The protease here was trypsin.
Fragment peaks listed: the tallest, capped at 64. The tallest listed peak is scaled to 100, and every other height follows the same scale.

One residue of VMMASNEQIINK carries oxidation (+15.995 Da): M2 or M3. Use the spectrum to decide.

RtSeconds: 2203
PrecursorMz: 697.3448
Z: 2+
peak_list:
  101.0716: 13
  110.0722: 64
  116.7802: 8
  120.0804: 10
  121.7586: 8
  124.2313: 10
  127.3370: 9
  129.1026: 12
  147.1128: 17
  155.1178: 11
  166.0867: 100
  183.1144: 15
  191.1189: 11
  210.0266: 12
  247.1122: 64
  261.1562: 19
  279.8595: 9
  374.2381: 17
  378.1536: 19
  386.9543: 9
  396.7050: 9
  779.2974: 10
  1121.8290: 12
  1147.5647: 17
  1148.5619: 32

The site of modification is M2; the peptide is VM(ox)MASNEQIINK. When tested against b2 at 247.1122 and y10 at 1147.5647, the placement at M2 holds and the placement at M3 does not.

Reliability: 99%
Peak labels:
  101.0716 imm Q
  129.1026 y1-H2O
  147.1128 y1
  183.1144 b2-CH4SO
  247.1122 b2
  261.1562 y2
  374.2381 y3
  378.1536 b3
  779.2974 b7
  1147.5647 y10